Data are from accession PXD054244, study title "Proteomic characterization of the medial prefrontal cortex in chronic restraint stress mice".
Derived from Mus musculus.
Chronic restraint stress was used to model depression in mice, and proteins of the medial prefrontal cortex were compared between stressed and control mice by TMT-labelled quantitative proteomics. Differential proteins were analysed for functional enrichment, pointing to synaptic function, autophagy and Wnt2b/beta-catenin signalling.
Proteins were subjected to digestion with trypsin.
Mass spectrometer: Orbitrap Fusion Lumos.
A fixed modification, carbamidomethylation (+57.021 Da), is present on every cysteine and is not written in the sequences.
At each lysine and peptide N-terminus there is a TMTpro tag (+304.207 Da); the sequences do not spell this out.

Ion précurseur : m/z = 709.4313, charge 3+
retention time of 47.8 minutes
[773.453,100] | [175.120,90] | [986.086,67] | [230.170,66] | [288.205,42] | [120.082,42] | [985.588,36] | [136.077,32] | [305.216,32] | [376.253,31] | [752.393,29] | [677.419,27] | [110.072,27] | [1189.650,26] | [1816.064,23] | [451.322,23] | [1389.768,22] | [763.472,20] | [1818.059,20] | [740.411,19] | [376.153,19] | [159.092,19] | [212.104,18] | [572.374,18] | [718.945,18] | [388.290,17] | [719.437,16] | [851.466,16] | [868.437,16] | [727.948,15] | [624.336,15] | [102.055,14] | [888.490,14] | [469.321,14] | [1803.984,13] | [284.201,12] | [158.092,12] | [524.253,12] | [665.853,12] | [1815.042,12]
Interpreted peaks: imm E = 102.06, y1-17 = 158.09, y1 = 175.12, y2 = 288.21, cleaved tag = 305.22, b3(2+) = 469.32, b7(2+) = 677.42, b8-18(2+) = 718.95, b8-17(2+) = 719.44, b8(2+) = 727.95, b9(2+) = 763.47, y7 = 773.45, y8 = 888.49, y11 = 1189.65, y13 = 1389.77
Best candidate: KSLTSLDTALAELR - 0.99
Mods: only the fixed ones | Theoretical neutral mass: 2125.2604 Da | Matched intensity: 43% | Cleavages seen: 8 of 13 | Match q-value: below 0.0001 | Neutral mass: 2125.272 Da